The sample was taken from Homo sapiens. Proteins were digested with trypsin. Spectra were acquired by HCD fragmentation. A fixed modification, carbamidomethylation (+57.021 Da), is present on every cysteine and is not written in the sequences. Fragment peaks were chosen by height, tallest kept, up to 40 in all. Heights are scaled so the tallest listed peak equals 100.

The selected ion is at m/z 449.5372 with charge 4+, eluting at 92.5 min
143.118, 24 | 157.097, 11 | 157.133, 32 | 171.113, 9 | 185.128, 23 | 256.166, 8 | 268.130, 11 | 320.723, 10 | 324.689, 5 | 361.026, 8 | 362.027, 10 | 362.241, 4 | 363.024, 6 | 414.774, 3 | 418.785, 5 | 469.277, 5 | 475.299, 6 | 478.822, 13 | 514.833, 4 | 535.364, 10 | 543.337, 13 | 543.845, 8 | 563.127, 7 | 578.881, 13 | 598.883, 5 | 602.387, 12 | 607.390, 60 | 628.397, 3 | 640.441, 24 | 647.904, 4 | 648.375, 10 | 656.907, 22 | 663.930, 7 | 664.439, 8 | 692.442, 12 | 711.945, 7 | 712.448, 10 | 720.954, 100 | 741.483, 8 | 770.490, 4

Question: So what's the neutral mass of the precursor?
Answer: 1794.120 Da, from (m/z − 1.00728) × 4.

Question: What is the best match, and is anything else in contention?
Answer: ALAVGGLGSIIRVLTARK, almost certain

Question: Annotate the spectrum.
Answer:
y4 475.299
y8^2+ 478.822
y9^2+ 535.364
y10^2+ 578.881
y11^2+ 607.390
y12^2+ 663.930
y13^2+ 692.442
y14^2+ 720.954
y15^2+ 770.490
b2 185.128
b3 256.166
b6 469.277
y11-NH3^2+ 598.883
y14-H2O^2+ 711.945
a2 157.133
int. AV-CO 143.118
int. VG 157.097
int. AV 171.113
y14-H2O^2+ M+1 712.448